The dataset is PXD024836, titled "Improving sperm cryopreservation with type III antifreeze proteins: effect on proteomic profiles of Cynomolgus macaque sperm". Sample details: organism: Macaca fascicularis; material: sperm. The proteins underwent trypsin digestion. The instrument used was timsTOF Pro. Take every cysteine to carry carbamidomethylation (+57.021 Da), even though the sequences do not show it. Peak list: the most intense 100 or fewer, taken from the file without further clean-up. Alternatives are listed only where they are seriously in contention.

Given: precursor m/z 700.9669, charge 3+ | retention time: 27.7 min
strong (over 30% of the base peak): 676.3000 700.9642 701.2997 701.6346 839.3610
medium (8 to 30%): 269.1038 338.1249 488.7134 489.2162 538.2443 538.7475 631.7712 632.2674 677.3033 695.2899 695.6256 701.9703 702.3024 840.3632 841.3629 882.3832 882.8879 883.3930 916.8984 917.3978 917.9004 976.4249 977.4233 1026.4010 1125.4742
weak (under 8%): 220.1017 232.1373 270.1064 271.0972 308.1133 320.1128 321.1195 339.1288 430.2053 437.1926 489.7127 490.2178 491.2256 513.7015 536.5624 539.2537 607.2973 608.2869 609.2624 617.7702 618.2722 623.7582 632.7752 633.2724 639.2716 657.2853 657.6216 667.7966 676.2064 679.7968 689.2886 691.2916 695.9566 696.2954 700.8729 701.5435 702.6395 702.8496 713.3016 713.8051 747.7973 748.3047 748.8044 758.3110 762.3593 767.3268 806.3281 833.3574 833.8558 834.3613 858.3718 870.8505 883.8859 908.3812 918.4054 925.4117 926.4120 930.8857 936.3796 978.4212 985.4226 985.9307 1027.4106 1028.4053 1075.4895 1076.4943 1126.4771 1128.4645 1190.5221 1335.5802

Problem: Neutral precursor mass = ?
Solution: Neutral mass = 3 × (m/z − 1.00728) = 2099.879 Da.

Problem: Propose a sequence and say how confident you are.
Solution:
1. MHS[-18.0106]VGICGSDVHYWEEGR	90%

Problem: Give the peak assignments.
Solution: 232.1373 [y2]; 269.1038 [b2]; 270.1064 [b2 13C]; 320.1128 [b3-18]; 321.1195 [b3-18 13C]; 338.1249 [b3]; 339.1288 [b3 13C]; 430.2053 [internal VGIC]; 437.1926 [b4]; 488.7134 [y7^2]; 489.2162 [y7^2 13C]; 513.7015 [b10^2]; 538.2443 [y8^2]; 538.7475 [y8^2 13C]; 539.2537 [y8^2 13C2]; 607.2973 [b6]; 631.7712 [b12^2]; 632.2674 [b12^2 13C]; 639.2716 [y10^2]; 657.2853 [y17^3]; 657.6216 [y17^3 13C]; 667.7966 [y11^2]; 676.3000 [y5]; 677.3033 [y5 13C]; 695.2899 [precursor-17^3]; 695.6256 [precursor-17^3 13C]; 695.9566 [precursor-17^3 13C2]; 696.2954 [precursor-17^3 13C3]; 700.9642 [precursor^3]; 701.2997 [precursor^3 13C]; 701.6346 [precursor^3 13C2]; 701.9703 [precursor^3 13C3]; 713.3016 [b13^2]; 713.8051 [b13^2 13C]; 747.7973 [y12^2]; 748.3047 [y12^2 13C]; 748.8044 [y12^2 13C2]; 767.3268 [b7]; 806.3281 [b8-18]; 839.3610 [y6]; 840.3632 [y6 13C]; 841.3629 [y6 13C2]; 870.8505 [b15^2]; 882.3832 [y15^2]; 882.8879 [y15^2 13C]; 883.3930 [y15^2 13C2]; 908.3812 [y16-17^2]; 916.8984 [y16^2]; 917.3978 [y16^2 13C]; 917.9004 [y16^2 13C2]; 918.4054 [y16^2 13C3]; 976.4249 [y7]; 977.4233 [y7 13C]; 978.4212 [y7 13C2]; 985.4226 [y17^2]; 985.9307 [y17^2 13C]; 1026.4010 [b10]; 1027.4106 [b10 13C]; 1028.4053 [b10 13C2]; 1075.4895 [y8]; 1076.4943 [y8 13C]; 1125.4742 [b11]; 1126.4771 [b11 13C]; 1190.5221 [y9]